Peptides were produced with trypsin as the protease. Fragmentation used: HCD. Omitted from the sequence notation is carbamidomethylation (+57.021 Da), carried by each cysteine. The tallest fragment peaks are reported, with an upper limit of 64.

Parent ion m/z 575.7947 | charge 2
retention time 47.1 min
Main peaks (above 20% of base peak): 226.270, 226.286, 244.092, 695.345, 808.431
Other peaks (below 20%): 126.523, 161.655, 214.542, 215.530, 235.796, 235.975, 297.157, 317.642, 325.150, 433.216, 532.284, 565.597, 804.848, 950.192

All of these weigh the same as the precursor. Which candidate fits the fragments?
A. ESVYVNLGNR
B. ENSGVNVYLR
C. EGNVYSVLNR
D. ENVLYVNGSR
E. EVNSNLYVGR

The peptide is ENVLYVNGSR (D). Matched b and y ions per candidate: 0 for A, 1 for B, 0 for C, 5 for D and 1 for E.

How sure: 0.99
Fragment annotation: 695.345 [y6], 808.431 [y7], 244.092 [b2], 532.284 [y5], 433.216 [y4], 325.150 [b3-H2O]